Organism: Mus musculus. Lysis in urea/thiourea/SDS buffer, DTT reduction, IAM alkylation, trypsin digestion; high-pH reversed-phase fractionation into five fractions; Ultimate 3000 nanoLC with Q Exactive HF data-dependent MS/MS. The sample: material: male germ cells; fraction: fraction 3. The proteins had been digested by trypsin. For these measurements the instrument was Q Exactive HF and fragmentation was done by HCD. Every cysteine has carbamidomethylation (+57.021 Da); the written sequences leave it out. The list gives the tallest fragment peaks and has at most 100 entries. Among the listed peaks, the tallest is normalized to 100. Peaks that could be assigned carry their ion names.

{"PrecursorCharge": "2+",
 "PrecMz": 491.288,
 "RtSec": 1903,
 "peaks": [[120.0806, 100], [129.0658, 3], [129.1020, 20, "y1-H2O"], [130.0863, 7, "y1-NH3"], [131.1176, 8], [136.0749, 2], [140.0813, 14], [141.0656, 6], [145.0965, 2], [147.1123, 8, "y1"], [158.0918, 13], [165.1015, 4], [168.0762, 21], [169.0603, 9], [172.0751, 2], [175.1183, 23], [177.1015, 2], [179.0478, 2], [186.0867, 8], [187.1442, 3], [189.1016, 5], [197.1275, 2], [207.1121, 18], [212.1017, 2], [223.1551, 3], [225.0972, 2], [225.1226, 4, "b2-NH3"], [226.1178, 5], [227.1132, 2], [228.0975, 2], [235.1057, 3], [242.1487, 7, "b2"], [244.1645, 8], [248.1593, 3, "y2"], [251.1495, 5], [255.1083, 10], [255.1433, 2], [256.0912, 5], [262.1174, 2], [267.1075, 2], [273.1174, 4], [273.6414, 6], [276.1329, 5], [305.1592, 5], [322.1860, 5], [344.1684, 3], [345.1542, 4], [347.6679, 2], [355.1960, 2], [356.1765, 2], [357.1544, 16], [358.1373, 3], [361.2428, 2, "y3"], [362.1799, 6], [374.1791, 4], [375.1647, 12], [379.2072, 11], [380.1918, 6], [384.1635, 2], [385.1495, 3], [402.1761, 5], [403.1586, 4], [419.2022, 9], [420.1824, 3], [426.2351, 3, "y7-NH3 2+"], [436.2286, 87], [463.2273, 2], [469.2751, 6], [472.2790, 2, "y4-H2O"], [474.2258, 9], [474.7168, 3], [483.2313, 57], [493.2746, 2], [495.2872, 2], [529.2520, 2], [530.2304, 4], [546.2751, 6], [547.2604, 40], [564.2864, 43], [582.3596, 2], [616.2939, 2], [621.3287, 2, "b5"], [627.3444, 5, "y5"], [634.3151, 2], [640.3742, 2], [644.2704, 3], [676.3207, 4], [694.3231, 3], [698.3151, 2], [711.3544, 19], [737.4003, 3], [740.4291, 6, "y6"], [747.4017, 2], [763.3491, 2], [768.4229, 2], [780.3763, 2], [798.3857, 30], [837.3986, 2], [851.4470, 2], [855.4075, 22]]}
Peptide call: LQLHELTK 90%
Molecular formula: C44H76N12O13
Theoretical neutral mass: 980.5655 Da
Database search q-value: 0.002
Observed mass: 980.561 Da
Order taken from the database: L1-Q2, H4-E5